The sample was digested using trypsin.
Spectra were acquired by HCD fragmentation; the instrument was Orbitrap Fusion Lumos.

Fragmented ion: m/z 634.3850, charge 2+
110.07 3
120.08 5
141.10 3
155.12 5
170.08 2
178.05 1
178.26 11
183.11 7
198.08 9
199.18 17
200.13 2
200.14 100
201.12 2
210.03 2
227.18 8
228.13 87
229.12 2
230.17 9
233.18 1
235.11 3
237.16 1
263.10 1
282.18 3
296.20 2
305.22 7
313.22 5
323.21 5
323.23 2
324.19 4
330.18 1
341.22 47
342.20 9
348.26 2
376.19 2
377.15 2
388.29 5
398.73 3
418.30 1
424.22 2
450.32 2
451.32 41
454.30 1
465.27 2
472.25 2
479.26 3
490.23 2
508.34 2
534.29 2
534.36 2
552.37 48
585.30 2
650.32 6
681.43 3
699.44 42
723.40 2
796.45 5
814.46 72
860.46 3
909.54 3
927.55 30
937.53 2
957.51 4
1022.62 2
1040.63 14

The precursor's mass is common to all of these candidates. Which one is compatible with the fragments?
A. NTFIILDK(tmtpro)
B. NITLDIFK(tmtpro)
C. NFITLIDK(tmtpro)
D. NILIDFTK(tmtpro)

Option D. Looking at matched b and y ions, we get 1 for A, 3 for B, 1 for C and 9 for D.

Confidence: 99%
Annotation: y1 +K(tmtpro) = 451.32; y2 +T = 552.37; y3 +F = 699.44; y4 +D = 814.46; y5 +I = 927.55; y6 +L = 1040.63; b2 +NI = 228.13; b3 +L = 341.22; b4 +I = 454.30; y2-H2O = 534.36; y3-H2O = 681.43; y4-H2O = 796.45; y4-H2O²⁺ = 398.73; y5-H2O = 909.54; y6-H2O = 1022.62; b3-H2O = 323.21; b3-NH3 = 324.19; a2 = 200.14; a3 = 313.22; int(IL-CO) = 199.18; int(ID-CO) = 201.12; int(IL) = 227.18; int(ID) = 229.12; int(DF-CO) = 235.11; int(DF) = 263.10; int(LID) = 342.20; int(IDF) = 376.19; imm F = 120.08; intact tag = 305.22